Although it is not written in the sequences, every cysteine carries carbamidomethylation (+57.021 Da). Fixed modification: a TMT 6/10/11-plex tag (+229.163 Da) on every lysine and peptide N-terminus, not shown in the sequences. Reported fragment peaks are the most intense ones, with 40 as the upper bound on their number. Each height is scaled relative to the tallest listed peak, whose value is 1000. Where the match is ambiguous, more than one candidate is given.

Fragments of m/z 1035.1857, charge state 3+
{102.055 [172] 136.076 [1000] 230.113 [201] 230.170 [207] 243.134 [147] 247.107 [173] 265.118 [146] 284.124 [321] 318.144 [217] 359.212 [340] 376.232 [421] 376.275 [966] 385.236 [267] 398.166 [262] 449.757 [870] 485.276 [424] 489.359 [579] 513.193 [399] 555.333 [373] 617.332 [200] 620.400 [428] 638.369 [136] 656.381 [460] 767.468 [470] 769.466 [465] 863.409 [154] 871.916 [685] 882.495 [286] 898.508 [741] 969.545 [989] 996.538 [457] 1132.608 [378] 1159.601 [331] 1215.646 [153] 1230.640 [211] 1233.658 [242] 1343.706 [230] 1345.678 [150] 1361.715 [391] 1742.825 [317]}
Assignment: EPVTLEAYTQPGENDAYNDFMLK
Confidence: near certain, 99%
Modified residues: only the fixed ones | Elemental formula: C133[13C]8H213N29[15N]2O45S | Theoretical neutral mass: 3102.5262 Da | Precursor mass error: +2.9 ppm | Residues the ladder does not order: P2-V3, P11-D15
Peak labels: 102.06 is immonium E, 136.08 is immonium Y, 230.11 is int(TQ), 230.17 is whole tag, 243.13 is int(LE), 247.11 is int(YT-H2O), 265.12 is int(YT), 284.12 is int(PGE), 359.21 is b1, 376.28 is y1, 398.17 is int(PGEN), 489.36 is y2, 513.19 is int(PGEND), 555.33 is b3, 620.40 is y3, 638.37 is b4-H2O, 656.38 is b4, 767.47 is y4, 769.47 is b5, 863.41 is y13-NH3 2+, 871.92 is y13 2+, 882.50 is y5, 898.51 is b6, 969.55 is b7, 996.54 is y6, 1132.61 is b8, 1159.60 is y7, 1215.65 is b9-H2O, 1230.64 is y8, 1233.66 is b9, 1343.71 is b10-H2O, 1361.72 is b10, 1742.83 is y13

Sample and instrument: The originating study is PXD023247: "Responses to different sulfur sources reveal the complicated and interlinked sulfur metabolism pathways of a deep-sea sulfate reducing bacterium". The sample was taken from Oceanidesulfovibrio marinus. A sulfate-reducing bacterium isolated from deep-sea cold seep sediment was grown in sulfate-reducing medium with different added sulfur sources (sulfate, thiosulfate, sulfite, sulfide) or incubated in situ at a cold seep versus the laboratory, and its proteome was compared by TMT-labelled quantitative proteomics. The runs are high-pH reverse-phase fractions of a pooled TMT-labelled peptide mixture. Experimental condition: run type: fraction series; strain: CS1; material: cells. Cleaved with trypsin. MS instrument: Q Exactive Plus | fragmentation: HCD.